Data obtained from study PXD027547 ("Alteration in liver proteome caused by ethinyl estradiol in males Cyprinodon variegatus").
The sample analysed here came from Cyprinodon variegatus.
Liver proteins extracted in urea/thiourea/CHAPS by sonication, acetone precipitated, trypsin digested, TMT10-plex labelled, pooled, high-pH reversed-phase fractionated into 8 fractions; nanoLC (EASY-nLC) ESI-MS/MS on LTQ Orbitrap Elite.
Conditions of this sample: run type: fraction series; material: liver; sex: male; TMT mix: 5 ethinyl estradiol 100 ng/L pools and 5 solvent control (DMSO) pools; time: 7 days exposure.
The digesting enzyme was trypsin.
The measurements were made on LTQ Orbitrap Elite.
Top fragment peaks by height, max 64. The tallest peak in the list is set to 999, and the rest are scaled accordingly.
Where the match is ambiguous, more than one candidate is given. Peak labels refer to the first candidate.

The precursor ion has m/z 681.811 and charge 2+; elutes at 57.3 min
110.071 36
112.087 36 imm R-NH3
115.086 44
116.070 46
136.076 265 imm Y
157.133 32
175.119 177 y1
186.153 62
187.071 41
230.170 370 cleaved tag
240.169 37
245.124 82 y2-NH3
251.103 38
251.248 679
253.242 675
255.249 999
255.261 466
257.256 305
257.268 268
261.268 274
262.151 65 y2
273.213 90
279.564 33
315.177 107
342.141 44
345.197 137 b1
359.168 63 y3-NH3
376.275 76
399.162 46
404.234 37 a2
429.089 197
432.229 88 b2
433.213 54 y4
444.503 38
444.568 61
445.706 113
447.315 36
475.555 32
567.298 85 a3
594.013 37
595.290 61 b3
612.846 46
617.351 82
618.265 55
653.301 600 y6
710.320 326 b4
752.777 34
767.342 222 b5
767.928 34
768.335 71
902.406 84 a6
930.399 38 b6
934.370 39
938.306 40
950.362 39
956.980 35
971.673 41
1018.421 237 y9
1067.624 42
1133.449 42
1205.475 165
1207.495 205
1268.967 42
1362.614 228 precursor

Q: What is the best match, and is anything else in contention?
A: [TMT6plex]-DSYDGYGNSR
Estimated confidence: 99%